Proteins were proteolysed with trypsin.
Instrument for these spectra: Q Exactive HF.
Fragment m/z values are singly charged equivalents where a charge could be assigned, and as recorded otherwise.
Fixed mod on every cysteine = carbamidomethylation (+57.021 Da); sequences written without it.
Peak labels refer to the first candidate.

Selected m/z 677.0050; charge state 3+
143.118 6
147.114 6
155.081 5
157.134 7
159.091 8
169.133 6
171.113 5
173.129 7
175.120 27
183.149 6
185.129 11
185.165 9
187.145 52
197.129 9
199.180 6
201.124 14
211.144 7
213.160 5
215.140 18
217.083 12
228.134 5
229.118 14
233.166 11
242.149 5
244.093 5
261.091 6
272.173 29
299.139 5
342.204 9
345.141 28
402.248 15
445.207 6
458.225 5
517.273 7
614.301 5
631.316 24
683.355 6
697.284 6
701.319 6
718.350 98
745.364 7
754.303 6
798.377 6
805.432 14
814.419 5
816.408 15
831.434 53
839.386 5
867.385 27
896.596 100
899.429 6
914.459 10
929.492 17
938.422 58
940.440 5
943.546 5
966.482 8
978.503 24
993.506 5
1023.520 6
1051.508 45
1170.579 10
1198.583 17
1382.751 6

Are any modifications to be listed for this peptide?
Modifications to report: none.

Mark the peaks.
y1 +R: 175.12
y3 +NL: 402.25
y4 +D: 517.27
y5 +N: 631.32
y6 +S: 718.35
y7 +L: 831.43
y8 +F: 978.50
b6: 697.28
b7 +G: 754.30
b8 +L: 867.39
b9 +A: 938.42
b10 +L: 1051.51
b11 +F: 1198.58
y6-NH3: 701.32
a2: 217.08
a8: 839.39
a10: 1023.52
a11: 1170.58
internal GL-CO: 143.12
internal LA-CO: 157.13
internal GL: 171.11
internal TV-CO: 173.13
internal LA: 185.13
internal TV: 201.12
internal NL: 228.13
internal GLA: 242.15

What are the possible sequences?
1. DETVDHGLALFLSNDNLR [firm]

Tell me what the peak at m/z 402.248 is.
The peak at m/z 402.248 is assigned to y3, which represents the last 3 residues (NLR), charge 1+.

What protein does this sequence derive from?
Aspartate-semialdehyde dehydrogenase (asd2, A0ABY3Z7M0), residues 306 to 323.

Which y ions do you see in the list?
y1, y3, y4, y5, y6, y7 and y8.